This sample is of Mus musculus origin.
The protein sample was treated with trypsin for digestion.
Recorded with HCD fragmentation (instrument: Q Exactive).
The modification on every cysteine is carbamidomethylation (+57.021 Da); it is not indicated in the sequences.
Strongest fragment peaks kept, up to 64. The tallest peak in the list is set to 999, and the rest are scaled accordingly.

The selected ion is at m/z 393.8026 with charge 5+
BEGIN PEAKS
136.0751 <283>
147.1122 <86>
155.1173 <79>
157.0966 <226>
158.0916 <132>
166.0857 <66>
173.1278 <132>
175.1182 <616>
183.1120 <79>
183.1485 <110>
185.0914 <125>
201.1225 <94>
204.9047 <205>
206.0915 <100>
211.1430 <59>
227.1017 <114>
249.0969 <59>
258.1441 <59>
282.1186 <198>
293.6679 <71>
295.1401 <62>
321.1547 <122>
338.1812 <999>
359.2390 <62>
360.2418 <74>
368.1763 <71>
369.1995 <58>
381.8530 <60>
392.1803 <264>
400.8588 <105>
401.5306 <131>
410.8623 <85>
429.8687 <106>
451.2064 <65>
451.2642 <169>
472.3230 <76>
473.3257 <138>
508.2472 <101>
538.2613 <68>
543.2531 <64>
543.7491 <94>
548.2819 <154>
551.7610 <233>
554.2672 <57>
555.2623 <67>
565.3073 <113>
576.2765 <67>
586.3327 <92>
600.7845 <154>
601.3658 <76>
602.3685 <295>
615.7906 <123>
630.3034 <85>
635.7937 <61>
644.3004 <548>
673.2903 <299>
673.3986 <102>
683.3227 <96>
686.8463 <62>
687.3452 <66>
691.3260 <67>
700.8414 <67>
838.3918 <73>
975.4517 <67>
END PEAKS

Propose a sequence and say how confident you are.
- SPQHFHRPDQGINIYR | 99%

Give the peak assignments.
136.0751 is immonium Y | 157.0966 is a2 | 158.0916 is y1-NH3 | 175.1182 is y1 | 185.0914 is b2 | 295.1401 is b3-H2O | 321.1547 is y2-NH3 | 338.1812 is y2 | 368.1763 is b9+++ | 410.8623 is b10+++ | 429.8687 is b11+++ | 451.2642 is y3 | 543.2531 is b9-NH3++ | 548.2819 is y4-NH3 | 551.7610 is b9++ | 565.3073 is y4 | 615.7906 is b10++ | 644.3004 is b11++ | 700.8414 is b12++

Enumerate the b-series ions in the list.
b2, b9, b10, b11 and b12.